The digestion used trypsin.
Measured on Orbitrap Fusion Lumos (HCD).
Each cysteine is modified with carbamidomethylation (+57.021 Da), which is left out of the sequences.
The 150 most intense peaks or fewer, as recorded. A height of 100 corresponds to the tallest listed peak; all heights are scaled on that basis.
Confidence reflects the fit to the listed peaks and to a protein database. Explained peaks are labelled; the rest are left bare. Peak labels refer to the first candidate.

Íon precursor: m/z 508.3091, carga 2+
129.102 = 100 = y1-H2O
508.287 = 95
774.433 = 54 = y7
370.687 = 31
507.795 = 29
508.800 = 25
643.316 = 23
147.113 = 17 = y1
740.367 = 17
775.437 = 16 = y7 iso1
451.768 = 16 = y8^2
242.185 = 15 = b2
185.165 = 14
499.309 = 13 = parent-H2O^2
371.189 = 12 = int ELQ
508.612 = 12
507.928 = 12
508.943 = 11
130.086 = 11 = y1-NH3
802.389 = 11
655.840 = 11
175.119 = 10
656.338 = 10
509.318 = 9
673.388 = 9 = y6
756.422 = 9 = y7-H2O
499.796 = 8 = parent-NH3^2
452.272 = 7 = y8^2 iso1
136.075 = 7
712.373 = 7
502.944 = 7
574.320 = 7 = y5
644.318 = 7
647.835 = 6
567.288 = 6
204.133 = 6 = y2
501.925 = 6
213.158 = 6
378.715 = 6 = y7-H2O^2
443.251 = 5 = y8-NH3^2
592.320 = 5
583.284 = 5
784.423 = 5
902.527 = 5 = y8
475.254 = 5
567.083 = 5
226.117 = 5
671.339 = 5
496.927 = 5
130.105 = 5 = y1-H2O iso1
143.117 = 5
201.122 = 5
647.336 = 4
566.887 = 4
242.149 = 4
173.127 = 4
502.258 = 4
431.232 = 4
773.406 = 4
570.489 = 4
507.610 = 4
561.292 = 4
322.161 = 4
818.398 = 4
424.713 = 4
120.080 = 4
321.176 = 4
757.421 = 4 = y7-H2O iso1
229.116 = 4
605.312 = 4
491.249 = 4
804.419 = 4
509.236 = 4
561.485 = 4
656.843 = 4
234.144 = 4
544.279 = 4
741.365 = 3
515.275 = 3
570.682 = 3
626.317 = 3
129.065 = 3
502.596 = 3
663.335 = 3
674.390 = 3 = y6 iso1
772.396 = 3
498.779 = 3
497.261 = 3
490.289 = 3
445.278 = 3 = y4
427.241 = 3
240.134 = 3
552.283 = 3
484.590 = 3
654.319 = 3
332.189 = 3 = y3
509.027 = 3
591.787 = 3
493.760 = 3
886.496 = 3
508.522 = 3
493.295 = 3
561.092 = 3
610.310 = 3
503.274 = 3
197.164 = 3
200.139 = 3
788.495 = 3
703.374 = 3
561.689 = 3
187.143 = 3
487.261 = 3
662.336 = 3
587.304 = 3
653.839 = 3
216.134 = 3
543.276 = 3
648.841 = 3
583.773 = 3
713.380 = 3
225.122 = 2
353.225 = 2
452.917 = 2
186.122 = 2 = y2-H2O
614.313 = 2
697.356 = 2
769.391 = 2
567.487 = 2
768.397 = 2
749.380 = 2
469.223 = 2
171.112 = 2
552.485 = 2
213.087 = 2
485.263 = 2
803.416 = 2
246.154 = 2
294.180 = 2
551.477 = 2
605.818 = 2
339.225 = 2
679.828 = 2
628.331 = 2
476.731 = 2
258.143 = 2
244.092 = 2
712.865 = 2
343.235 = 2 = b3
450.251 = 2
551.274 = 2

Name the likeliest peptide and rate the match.
* IKTVELQGK	secure, 99%

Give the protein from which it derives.
Ras-related protein Rab-10 (RAB10, P61026), residues 48 to 56.

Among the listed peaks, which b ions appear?
b2 and b3.